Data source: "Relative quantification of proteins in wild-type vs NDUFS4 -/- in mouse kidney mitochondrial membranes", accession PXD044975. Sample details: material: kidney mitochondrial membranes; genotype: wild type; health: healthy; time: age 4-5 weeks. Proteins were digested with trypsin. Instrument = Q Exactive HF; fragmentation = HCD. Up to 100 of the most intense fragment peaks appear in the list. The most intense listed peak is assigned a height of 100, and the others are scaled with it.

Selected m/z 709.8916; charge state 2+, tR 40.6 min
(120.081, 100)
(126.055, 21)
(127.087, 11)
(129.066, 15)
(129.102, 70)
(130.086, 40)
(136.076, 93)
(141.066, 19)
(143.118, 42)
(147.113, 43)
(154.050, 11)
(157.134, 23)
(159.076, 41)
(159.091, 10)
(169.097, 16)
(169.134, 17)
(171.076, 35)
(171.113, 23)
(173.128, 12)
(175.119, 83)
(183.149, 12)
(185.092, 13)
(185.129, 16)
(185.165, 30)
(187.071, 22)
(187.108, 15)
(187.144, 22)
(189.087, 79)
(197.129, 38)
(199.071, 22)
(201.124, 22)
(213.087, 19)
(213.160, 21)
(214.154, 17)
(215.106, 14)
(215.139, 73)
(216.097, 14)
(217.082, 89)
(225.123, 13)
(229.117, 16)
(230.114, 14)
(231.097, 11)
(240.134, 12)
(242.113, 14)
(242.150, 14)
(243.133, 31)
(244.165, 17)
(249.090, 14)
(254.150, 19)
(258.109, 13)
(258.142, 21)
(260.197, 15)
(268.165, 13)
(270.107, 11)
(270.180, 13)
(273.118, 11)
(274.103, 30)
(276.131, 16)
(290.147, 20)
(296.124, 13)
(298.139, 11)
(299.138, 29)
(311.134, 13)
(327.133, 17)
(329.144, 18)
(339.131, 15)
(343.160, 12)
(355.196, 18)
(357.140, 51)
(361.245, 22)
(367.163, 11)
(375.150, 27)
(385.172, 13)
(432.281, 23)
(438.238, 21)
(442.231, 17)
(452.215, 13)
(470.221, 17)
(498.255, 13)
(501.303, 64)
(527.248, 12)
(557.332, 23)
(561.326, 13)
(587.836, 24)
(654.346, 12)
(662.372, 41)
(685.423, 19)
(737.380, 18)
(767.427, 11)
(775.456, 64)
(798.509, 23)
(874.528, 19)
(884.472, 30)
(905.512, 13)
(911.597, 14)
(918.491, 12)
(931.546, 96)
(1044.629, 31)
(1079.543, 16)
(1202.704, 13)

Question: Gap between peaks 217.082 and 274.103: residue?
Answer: It works out to 57.021, which fits glycine (G) (residue mass 57.021).

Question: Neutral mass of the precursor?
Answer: 1417.769 Da [(m/z − 1.00728) × 2].

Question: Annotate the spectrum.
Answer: 147.113 [y1] | 260.197 [y2] | 361.245 [y3] | 432.281 [y4] | 561.326 [y5] | 662.372 [y6] | 775.456 [y7] | 874.528 [y8] | 931.546 [y9] | 1044.629 [y10] | 1202.704 [y12] | 217.082 [b2] | 274.103 [b3] | 375.150 [b4] | 129.102 [y1-H2O] | 130.086 [y1-NH3] | 199.071 [b2-H2O] | 357.140 [b4-H2O] | 470.221 [b5-H2O] | 527.248 [b6-H2O] | 189.087 [a2] | 270.180 [LGV internal]

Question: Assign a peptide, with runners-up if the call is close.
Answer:
1) SEGTLGVITEATIK	99%

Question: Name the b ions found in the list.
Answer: b2, b3 and b4.

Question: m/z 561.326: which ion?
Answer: Identity of m/z 561.326: y5 - the last 5 residues (EATIK), charge 1+.

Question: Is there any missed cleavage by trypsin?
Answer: Missed sites: 0.